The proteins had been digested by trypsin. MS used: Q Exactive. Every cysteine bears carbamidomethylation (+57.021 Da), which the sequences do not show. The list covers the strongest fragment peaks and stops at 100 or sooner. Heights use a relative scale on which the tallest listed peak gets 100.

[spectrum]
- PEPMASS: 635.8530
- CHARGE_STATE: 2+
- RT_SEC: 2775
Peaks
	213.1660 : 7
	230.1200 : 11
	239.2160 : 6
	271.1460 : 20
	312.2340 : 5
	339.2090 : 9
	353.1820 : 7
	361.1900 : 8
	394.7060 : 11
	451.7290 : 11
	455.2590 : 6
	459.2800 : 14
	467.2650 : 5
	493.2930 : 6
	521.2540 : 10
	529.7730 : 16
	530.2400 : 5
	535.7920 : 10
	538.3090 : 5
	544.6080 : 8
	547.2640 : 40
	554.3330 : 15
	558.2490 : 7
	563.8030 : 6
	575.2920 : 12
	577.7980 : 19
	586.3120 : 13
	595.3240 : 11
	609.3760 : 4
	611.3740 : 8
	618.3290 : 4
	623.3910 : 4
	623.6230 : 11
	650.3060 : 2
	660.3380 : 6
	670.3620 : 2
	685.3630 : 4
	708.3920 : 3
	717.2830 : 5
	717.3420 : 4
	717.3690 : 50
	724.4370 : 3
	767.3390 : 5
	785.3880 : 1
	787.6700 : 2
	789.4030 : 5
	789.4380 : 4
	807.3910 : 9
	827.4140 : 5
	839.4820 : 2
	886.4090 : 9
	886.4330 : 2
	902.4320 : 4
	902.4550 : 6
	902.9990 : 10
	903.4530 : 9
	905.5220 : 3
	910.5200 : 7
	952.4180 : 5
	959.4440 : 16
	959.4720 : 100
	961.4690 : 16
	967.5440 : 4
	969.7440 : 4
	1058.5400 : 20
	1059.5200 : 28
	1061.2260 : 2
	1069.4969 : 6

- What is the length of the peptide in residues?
  12 residues long.

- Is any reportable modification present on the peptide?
  No, nothing to report.

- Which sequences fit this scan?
  VLVGNAGIWGER
Estimated confidence: near certain

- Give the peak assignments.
  361.1900: y3; 547.2640: y4; 660.3380: y5; 717.3690: y6; 394.7060: y7(2+); 902.4550: y8; 451.7290: y8(2+); 959.4720: y9; 1058.5400: y10; 529.7730: y10(2+); 586.3120: y11(2+); 312.2340: b3; 554.3330: b6; 724.4370: b8; 910.5200: b9; 967.5440: b10; 530.2400: y4-NH3; 521.2540: y10-NH3(2+); 577.7980: y11-NH3(2+)

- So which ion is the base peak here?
  m/z: 959.4720 | Ion: y9 | Description: the last 9 residues (GNAGIWGER), charge 1+

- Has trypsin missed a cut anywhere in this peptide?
  It has none.

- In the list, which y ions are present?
  y3, y4, y5, y6, y7, y8, y9, y10 and y11.

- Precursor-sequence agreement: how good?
  The theoretical value, m/z 635.8488, yields a relative error of +6.7 ppm.